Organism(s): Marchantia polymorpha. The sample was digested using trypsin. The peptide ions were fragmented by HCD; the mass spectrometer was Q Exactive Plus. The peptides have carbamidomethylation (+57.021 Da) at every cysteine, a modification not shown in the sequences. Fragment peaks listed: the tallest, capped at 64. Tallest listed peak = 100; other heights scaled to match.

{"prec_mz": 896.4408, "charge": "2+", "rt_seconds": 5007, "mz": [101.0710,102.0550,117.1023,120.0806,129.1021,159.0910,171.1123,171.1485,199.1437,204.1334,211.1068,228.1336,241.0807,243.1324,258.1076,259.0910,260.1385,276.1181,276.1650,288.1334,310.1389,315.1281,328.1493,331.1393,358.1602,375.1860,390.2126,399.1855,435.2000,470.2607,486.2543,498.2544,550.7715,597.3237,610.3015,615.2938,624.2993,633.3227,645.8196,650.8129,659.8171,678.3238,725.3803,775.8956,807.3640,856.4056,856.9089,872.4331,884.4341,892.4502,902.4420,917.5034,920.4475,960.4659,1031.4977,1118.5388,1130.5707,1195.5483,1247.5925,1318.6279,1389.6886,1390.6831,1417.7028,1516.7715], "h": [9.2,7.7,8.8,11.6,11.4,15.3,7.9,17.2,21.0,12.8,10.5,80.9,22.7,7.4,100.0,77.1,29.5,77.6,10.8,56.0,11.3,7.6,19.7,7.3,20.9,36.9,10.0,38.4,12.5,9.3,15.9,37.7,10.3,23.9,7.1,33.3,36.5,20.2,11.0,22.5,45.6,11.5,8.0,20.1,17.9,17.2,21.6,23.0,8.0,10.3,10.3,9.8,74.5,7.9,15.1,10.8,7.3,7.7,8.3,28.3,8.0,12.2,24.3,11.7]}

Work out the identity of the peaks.
101.07 immonium Q | 102.06 immonium E | 120.08 immonium F | 159.09 immonium W | 171.11 int. AV | 171.15 int. VV-CO | 199.14 int. VV | 228.13 int. VQ | 243.13 int. EL | 258.11 y2-H2O | 259.09 y2-NH3 | 260.14 a2 | 276.12 y2 | 288.13 b2 | 310.14 int. PTE-H2O | 328.15 int. PTE | 358.16 y3-NH3 | 375.19 y3 | 399.19 int. PTEA | 435.20 b3 | 486.25 int. KDEL | 498.25 int. PTEAV | 550.77 b9-H2O++ | 597.32 int. PTEAVV | 615.29 b10-H2O++ | 624.30 b10++ | 650.81 b11-H2O++ | 659.82 b11++ | 678.32 b5 | 807.36 b6 | 872.43 y8 | 892.45 a7 | 902.44 b7-H2O | 920.45 b7 | 1118.54 b9 | 1247.59 b10 | 1318.63 b11 | 1417.70 b12 | 1516.77 b13

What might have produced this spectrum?
1. TWFKDELPTEAVVQE | high, 99%

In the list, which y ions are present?
y2, y3 and y8.